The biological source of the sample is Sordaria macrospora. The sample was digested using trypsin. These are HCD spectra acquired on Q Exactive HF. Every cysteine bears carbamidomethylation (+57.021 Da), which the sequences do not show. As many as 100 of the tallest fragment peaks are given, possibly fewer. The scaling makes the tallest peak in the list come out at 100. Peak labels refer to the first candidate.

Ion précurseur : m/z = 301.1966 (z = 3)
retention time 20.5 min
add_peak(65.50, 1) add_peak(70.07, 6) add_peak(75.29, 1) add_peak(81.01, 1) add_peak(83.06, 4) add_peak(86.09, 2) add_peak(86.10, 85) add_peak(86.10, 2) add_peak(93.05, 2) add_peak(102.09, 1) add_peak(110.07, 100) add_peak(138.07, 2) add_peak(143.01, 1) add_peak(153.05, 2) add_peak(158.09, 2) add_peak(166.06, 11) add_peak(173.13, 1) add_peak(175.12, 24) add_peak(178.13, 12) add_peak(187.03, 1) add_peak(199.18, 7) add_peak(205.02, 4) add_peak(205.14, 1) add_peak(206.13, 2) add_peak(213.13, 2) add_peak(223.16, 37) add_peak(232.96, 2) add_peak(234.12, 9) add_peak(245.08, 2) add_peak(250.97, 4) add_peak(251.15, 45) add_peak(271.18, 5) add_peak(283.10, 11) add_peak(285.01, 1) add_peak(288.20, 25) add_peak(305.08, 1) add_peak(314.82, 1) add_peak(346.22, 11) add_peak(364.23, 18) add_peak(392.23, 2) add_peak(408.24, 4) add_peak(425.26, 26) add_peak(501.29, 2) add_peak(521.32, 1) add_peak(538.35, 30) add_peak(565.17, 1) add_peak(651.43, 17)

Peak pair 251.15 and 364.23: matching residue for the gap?
Gap 113.08: leucine or isoleucine (L/I), residue mass 113.08.

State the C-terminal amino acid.
Arginine, written R.

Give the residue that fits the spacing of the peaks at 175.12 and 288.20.
A difference of 113.08 is observed; it matches leucine or isoleucine (L/I), residue mass 113.08.

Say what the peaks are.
[(175.12, "y1"), (288.20, "y2"), (425.26, "y3"), (213.13, "y3++"), (538.35, "y4"), (651.43, "y5"), (251.15, "b2"), (364.23, "b3"), (158.09, "y1-NH3"), (271.18, "y2-NH3"), (408.24, "y3-NH3"), (521.32, "y4-NH3"), (346.22, "b3-H2O"), (223.16, "a2"), (501.29, "int HLLH"), (86.10, "immonium L/I"), (110.07, "immonium H")]

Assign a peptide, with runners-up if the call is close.
LHLLHIR (very high, 99%)

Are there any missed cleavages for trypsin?
None were missed.

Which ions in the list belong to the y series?
y1, y2, y3, y4 and y5.

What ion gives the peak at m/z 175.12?
Assignment for m/z 175.12: y1, i.e. the last residue (R), charge 1+.

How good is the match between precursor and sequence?
Theoretical m/z = 301.1959, thus error = +2.5 ppm.